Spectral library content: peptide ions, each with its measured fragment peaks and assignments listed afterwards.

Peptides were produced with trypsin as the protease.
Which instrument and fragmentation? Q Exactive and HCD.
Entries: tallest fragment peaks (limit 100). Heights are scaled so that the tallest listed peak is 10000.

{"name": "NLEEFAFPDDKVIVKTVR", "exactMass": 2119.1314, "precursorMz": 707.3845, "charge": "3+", "ms2": [[120.081, 6069, "imm(F)"], [127.039, 599], [129.102, 6343], [130.087, 548], [136.076, 2020], [138.091, 831], [141.102, 999], [143.118, 414], [147.113, 630], [155.118, 1710], [157.133, 501], [169.097, 531], [171.113, 447], [173.128, 561, "int. TV-CO"], [175.119, 2659, "y1"], [183.113, 2600, "int. TV-H2O"], [183.149, 541], [185.092, 526, "int. PD-CO"], [185.165, 619], [186.123, 514], [187.144, 848], [191.118, 1235, "int. FA-CO"], [195.113, 1438], [197.129, 405], [200.139, 10000, "a2"], [201.123, 1100, "int. TV"], [211.107, 1542, "b2-NH3"], [213.087, 1115, "int. PD"], [215.139, 945, "int. LE-CO"], [219.113, 1282, "int. FA"], [226.119, 756], [228.134, 3899, "b2"], [231.094, 466], [240.134, 505], [241.081, 966, "int. EE-H2O"], [243.133, 796, "int. LE"], [244.130, 714, "int. DK"], [249.123, 724, "int. EF-CO"], [259.091, 1777, "int. EE"], [277.118, 1256, "int. EF"], [288.203, 539], [298.139, 772], [302.151, 451], [328.114, 1613, "int. PDD"], [330.145, 679, "int. EFA-H2O"], [340.150, 674, "b3-NH3"], [348.156, 1098, "int. EFA"], [357.176, 1899, "b3"], [360.155, 629, "int. FPD"], [364.229, 915], [375.236, 1047, "y3"], [382.162, 602], [388.150, 2043, "int. EEF-H2O"], [389.239, 547], [401.252, 833], [406.160, 1248, "int. EEF"], [409.923, 804], [426.263, 414], [434.933, 458], [435.268, 511], [438.200, 422], [438.275, 535], [446.945, 1055], [447.281, 1099], [455.618, 443], [456.209, 1790, "int. PDDK"], [459.181, 615], [471.830, 456, "y8++"], [471.954, 434], [472.283, 514], [477.196, 648, "int. EEFA"], [483.969, 595], [503.330, 1693, "y4"], [529.346, 1071, "y9++"], [534.339, 488], [537.263, 696], [555.273, 1025], [562.687, 622], [586.853, 458, "y10++"], [602.399, 2412, "y5"], [619.394, 403], [626.383, 407], [626.877, 426], [635.380, 4600, "y11++"], [647.737, 859], [668.358, 621, "int. PDDKVI"], [676.089, 1241], [682.431, 778], [715.482, 3977, "y6"], [744.436, 587, "y13++"], [767.429, 486], [793.432, 602], [814.552, 2357, "y7"], [817.968, 534, "y14++"], [867.449, 424], [942.648, 1362, "y8"], [1057.680, 990, "y9"], [1172.703, 652, "y10"], [1269.753, 4534, "y11"], [1416.831, 429, "y12"]]}
Estimated probability: 0.99